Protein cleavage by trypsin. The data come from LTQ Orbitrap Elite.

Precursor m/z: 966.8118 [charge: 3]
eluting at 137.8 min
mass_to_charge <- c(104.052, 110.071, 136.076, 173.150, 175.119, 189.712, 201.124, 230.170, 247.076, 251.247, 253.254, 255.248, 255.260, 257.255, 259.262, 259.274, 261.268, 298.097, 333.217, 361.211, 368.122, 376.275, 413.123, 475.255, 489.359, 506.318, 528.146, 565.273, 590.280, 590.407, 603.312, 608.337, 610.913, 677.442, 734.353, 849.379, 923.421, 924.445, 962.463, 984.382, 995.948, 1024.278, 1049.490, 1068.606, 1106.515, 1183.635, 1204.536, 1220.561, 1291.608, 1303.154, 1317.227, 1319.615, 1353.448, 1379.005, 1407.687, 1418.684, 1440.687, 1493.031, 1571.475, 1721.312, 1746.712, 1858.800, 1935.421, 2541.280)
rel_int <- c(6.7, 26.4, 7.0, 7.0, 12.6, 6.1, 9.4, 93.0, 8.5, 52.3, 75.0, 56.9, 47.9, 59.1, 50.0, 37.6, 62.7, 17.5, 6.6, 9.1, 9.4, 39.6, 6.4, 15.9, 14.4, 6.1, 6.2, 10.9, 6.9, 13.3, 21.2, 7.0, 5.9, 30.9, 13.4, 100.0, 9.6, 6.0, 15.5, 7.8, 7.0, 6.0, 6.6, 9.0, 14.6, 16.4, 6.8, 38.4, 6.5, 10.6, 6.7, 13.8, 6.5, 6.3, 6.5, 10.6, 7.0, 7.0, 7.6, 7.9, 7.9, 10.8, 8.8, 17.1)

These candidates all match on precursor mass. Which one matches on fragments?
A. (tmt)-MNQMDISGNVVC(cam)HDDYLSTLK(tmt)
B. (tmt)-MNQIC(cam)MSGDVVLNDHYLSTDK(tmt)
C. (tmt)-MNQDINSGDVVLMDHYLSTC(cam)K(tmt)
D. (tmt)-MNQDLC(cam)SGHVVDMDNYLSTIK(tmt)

(A)
Ion types: b and y; matched: 17 for A, 4 for B, 5 for C and 7 for D.

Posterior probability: 0.99
Fragment ions:
- 104.052: immonium M
- 110.071: immonium H
- 136.076: immonium Y
- 230.170: tag ion
- 333.217: a1
- 361.211: b1
- 368.122: int. HDD
- 376.275: y1
- 413.123: int. C(cam)HD
- 475.255: b2
- 489.359: y2
- 590.407: y3
- 603.312: b3
- 677.442: y4
- 734.353: b4
- 849.379: b5
- 962.463: b6
- 1049.490: b7
- 1068.606: y7
- 1106.515: b8
- 1183.635: y8
- 1220.561: b9
- 1319.615: b10
- 1418.684: b11